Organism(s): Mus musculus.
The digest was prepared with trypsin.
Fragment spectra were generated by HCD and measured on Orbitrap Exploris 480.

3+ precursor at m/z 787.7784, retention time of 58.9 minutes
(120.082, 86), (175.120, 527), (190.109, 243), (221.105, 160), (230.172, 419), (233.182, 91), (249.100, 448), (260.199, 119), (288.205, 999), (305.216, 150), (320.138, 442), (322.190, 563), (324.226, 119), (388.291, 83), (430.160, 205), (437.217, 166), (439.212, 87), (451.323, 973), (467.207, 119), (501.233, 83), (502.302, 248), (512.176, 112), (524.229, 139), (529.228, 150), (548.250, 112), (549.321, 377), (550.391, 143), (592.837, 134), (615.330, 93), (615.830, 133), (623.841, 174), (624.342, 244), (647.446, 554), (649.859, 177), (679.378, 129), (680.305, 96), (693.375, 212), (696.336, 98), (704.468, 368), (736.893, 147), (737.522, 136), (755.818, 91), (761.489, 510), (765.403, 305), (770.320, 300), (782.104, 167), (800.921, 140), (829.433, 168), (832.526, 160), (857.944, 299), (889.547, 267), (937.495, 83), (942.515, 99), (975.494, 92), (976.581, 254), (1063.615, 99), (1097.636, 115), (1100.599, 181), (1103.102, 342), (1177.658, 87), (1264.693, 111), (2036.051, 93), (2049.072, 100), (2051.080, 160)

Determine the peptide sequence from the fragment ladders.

The precursor ion at m/z 787.7784 carries charge 3+, so its neutral mass is 2360.313 Da.

The y series goes from the C-terminus, and its starting value is water plus a proton (19.018):
y1 451.323: +432.305 = K(+304.21)
y2 550.391: +99.068 = V
y3 647.446: +97.055 = P
y4 704.468: +57.022 = G
y5 761.489: +57.021 = G
y6 832.526: +71.037 = A
y7 889.547: +57.021 = G
y8 976.581: +87.034 = S
y9 1063.615: +87.034 = S
y10 1177.658: +114.043 = N
y11 1264.693: +87.035 = S
From: last y ion; to: whole peptide (MH+); difference: 1096.63 = a gap (residues unknown)

b ladder, starting at 1.007 for a proton, read from the N-terminus:
b1 737.522: +736.515 = K(+304.21) with the terminal +304.21
b? 1097.636: +360.114 = a gap (residues unknown)

Combined: [TMTpro]-K[TMTpro][gap 360.114]SNSSGAGGPVK[TMTpro]. These steps give only the mass of each gap.

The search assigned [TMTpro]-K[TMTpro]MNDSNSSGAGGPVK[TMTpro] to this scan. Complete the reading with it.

360.114 Da is MND, whose residues add up to 360.110.
The peptide's calculated mass is 2360.294 Da.

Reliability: firm
Assignments: y1 = 451.323; y2 = 550.391; y3 = 647.446; y3++ = 324.226; y4 = 704.468; y5 = 761.489; y6 = 832.526; y7 = 889.547; y8 = 976.581; y9 = 1063.615; y10 = 1177.658; y11 = 1264.693; b1 = 737.522; b4 = 1097.636; b4++ = 549.321; b5++ = 592.837; b6++ = 649.859; b7++ = 693.375; b8++ = 736.893; b9++ = 765.403; b10++ = 800.921; b11++ = 829.433; b12++ = 857.944; y11-H2O++ = 623.841; prec-NH3+++ = 782.104; cleaved tag = 305.216; y11-H2O++ M+1 = 624.342